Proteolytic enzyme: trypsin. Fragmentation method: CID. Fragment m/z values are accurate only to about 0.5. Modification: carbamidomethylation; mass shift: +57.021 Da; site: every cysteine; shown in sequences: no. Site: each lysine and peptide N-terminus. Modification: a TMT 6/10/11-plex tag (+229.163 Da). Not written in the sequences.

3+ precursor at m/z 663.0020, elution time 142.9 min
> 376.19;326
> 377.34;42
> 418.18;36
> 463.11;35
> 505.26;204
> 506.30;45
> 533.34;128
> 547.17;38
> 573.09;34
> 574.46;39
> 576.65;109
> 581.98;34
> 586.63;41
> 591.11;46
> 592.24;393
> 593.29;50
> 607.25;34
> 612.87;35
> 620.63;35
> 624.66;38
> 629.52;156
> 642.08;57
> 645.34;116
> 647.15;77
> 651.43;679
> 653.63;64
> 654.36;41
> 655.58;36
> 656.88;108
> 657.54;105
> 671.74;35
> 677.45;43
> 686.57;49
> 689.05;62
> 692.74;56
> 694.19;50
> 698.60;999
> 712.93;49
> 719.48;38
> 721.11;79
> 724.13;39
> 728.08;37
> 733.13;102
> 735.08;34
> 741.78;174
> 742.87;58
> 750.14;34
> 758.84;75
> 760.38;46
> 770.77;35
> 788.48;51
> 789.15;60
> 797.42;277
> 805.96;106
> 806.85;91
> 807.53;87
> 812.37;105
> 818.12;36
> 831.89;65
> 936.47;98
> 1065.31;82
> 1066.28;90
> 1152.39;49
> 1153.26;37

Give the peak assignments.
376.19: y1 +K, 505.26: y2 +E, 592.24: y3 +S, 547.17: b2 +MW, 694.19: b3 +F, 807.53: b4 +L, 936.47: b5 +E, 1065.31: b6 +E, 533.34: b6++, 1152.39: b7 +S, 576.65: b7++, 698.60: b9++ +NE, 741.78: b10++ +S, 797.42: b11-H2O++, 656.88: precursor-H2O+++, 377.34: y1 iso1, 506.30: y2 iso1, 593.29: y3 iso1, 1153.26: b7 iso1

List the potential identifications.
{"MWFLEESNESEK": "99%"}

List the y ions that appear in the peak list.
y1, y2 and y3.